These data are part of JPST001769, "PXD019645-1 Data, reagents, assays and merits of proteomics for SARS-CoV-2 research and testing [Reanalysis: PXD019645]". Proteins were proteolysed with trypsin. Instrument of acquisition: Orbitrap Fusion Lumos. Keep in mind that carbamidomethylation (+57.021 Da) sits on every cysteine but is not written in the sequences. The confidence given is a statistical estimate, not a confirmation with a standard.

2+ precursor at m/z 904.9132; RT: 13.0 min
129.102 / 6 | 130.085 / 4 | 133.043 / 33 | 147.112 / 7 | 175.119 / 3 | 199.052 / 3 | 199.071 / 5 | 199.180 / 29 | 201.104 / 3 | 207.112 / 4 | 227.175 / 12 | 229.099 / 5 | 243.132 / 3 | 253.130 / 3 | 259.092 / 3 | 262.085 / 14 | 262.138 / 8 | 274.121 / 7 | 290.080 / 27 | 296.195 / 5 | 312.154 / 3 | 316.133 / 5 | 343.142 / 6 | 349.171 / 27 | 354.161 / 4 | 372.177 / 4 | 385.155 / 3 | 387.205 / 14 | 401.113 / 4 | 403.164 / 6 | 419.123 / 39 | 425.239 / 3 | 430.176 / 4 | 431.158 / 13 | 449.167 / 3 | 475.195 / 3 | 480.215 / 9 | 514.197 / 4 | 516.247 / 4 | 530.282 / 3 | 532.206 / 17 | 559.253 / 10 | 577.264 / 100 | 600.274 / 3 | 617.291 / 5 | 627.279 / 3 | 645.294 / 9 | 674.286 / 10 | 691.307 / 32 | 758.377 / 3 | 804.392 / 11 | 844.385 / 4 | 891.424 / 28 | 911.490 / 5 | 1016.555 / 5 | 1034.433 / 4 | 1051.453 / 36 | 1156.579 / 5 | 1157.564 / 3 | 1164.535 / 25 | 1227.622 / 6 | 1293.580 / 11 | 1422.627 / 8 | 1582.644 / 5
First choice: LLCEELCSLNPMSDK (confidence 0.99)
Modified residues: only the fixed ones
Elemental formula: C74H125N19O27S3
Calculated monoisotopic mass: 1807.8154 Da
Precursor error: -2.0 ppm
Intensity explained: 89%
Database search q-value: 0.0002
Precursor neutral mass: 1807.812 Da
Stretches of unproven order: none
Interpreted peaks:
  129.102 y1-H2O
  130.085 y1-NH3
  133.043 imm. C(cam)
  147.112 y1
  199.180 a2
  201.104 int PM-CO
  227.175 b2
  229.099 int PM
  243.132 int EL
  259.092 int EE
  262.085 int CE-CO
  262.138 y2
  274.121 int LC
  290.080 int CE
  316.133 int PMS
  343.142 int NPM
  349.171 y3
  372.177 int EEL
  385.155 int LCE-H2O
  387.205 b3
  401.113 int CEE-H2O
  403.164 int LCE
  419.123 int CEE
  430.176 int NPMS
  431.158 int PMSD
  475.195 int CSLN
  480.215 y4
  516.247 b4
  532.206 int LCEE
  559.253 y5-H2O
  577.264 y5
  617.291 a5
  627.279 b5-H2O
  645.294 b5
  674.286 y6-NH3
  691.307 y6
  758.377 b6
  804.392 y7
  891.424 y8
  1034.433 y9-NH3
  1051.453 y9
  1164.535 y10
  1293.580 y11
  1422.627 y12
  1582.644 y13